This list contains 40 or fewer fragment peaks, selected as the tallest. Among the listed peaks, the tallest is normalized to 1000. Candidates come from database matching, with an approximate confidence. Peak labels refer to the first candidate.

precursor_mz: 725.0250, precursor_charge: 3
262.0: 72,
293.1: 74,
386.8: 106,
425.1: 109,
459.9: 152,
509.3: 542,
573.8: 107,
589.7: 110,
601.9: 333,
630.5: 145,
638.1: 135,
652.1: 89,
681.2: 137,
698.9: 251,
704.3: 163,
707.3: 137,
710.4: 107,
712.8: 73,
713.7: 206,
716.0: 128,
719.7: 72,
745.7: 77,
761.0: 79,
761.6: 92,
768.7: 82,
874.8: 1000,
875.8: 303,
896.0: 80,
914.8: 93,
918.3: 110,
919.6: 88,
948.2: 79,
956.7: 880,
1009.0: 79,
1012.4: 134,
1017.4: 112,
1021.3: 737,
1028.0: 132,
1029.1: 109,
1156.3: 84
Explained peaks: 262.0 [y2], 425.1 [y3], 652.1 [y5], 1028.0 [y9], 1156.3 [y10], 918.3 [b7], 459.9 [b7^2], 1017.4 [b8], 509.3 [b8^2], 601.9 [b10^2], 630.5 [b11^2], 761.6 [b13^2], 874.8 [b15^2], 956.7 [b16^2], 1021.3 [b17^2], 896.0 [y7-18], 1029.1 [y9 M+1]
Leading candidate: [TMT6plex]-TISASTQVQGGDFNLYEN - fairly high, 90%
Precursor error: -0.3 ppm
Intensity explained: 63%
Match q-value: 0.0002
Organism: Mus musculus
Precursor neutral mass: 2172.053 Da
Residues the ladder does not order: T1-Q7, D12-F13, N14-L15

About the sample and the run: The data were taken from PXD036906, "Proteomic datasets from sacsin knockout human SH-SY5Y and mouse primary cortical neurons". The origin of the sample is Mus musculus. The study asks how loss of sacsin, the protein mutated in the inherited cerebellar ataxia ARSACS, causes cellular deficits. Sacsin knockout and wild type human SH-SY5Y cells and mouse primary cortical neurons were profiled by proteome, phosphoproteome, kinome and surfaceome analyses. The single run here is a TMT-multiplexed primary neuron proteome search result that combines both genotypes. Proteins were subjected to digestion with trypsin. Fragment ions were generated by CID. Fragment m/z values are accurate only to about 0.5.